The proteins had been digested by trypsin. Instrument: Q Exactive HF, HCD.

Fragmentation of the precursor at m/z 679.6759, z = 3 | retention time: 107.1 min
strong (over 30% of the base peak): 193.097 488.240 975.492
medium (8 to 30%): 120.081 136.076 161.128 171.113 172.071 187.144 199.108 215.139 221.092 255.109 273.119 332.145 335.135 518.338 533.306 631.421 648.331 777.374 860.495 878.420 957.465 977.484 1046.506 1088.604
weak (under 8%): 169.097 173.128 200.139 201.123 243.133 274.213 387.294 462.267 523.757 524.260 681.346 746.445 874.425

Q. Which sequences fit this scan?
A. GYNIETLTVAPTEDASLSR [very strong, 99%]

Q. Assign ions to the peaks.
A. {"Y immonium": 136.076, "internal AP": 169.097, "internal VA": 171.113, "internal TV-CO": 173.128, "internal TL-CO": 187.144, "a2": 193.097, "internal PT": 199.108, "internal TV": 201.123, "internal TL": 215.139, "b2": 221.092, "internal IE": 243.133, "b3": 335.135, "y4": 462.267, "y9++": 488.240, "y10++": 523.757, "y10++ 13C": 524.260, "y5": 533.306, "y6": 648.331, "y7": 777.374, "b8-H2O": 874.425, "y8": 878.420, "y9-H2O": 957.465, "y10": 1046.506}